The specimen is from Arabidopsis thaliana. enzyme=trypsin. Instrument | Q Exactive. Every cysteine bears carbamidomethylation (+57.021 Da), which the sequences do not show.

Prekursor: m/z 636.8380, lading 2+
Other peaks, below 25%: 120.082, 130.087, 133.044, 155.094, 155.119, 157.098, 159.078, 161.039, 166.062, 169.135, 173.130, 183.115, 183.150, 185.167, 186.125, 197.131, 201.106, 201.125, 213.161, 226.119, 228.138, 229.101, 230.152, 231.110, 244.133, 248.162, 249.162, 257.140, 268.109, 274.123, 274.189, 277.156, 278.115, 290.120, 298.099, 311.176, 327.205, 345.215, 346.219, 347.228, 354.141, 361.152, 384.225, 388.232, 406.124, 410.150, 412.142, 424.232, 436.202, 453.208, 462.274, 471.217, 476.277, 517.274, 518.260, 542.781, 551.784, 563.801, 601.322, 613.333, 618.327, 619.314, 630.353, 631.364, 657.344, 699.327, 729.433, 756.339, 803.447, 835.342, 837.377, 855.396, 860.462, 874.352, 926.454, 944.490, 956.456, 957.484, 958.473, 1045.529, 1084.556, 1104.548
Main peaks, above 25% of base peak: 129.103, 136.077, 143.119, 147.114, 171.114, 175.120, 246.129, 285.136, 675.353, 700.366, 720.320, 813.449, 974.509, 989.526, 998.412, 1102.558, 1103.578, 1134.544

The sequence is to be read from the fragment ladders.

With m/z 636.8380 and charge 2+, the precursor has a neutral mass of 1271.661 Da.

Stepping through the y ions from the C-terminus, beginning from water plus a proton (19.018):
y1 147.114: +128.096 = K
y2 248.162: +101.048 = T
y3 347.228: +99.066 = V
y4 476.277: +129.049 = E
y5 613.333: +137.056 = H
y6 700.366: +87.033 = S
y7 813.449: +113.083 = L/I
y8 944.490: +131.041 = M
y9 1045.529: +101.039 = T
y10 1102.558: +57.029 = G
What remains between the final y ion and the whole peptide (MH+)? 170.11 = a gap that may be A + V, or G + L/I (this step gives no order)

b ions in order from the N-terminus, measured from a proton (1.007):
b2 171.114: +170.107 = a gap that may be A + V, or G + L/I (this step gives no order)
b3 228.138: +57.024 = G
b? 926.454: +698.316 = an unread stretch
Whole peptide (MH+, less water) minus the last b ion: 328.20 = an unread stretch

Together the steps give (170.107 Da)GTMLSHEVTK, with each open stretch written as its mass. L is written for L/I.

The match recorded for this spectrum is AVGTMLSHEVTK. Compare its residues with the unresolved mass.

AV accounts for the 170.107 gap (calc. 170.106).
Peptide mass: 1271.654 Da (calculated).

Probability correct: 0.99
Explained peaks: y1 (147.114), y2 (248.162), y3 (347.228), y4 (476.277), y5 (613.333), y6 (700.366), y7 (813.449), y8 (944.490), y9 (1045.529), y10 (1102.558), y10^2 (551.784), y11^2 (601.322), b2 (171.114), b3 (228.138), b9 (926.454), y1-18 (129.103), y1-17 (130.087), y2-18 (230.152), y10-18 (1084.556), y10-18^2 (542.781), b4-18 (311.176), a2 (143.119), int. GTM (290.120), int. SHE (354.141), int. SHEV (453.208)